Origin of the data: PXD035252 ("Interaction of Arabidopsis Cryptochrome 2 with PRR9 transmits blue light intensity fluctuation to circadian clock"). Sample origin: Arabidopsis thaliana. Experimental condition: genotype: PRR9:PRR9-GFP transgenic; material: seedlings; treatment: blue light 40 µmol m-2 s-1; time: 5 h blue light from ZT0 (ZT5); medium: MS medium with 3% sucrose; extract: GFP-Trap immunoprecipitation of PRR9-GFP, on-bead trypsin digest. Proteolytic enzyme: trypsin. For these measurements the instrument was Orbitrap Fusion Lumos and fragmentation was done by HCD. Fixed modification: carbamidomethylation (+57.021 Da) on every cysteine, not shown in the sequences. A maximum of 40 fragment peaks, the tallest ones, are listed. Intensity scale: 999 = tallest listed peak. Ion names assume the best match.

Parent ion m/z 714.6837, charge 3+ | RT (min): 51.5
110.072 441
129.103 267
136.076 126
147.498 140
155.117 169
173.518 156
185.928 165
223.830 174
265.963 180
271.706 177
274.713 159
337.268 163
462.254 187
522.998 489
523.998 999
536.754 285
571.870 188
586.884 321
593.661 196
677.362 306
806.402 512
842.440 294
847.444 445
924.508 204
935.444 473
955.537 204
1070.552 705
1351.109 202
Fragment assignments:
677.362 y6
806.402 y7
935.444 y8
536.754 y9²⁺
842.440 b8
955.537 b9
1070.552 b10
110.072 Imm-H
First choice: SRVEEVAALDHEESSSLQR
Probability: 90%
PTMs: none | Precursor error: -2.6 ppm | Cleavages seen: 6 of 18 | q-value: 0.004 | Precursor neutral mass: 2141.029 Da | Residues the ladder does not order: S1-A8, S14-R19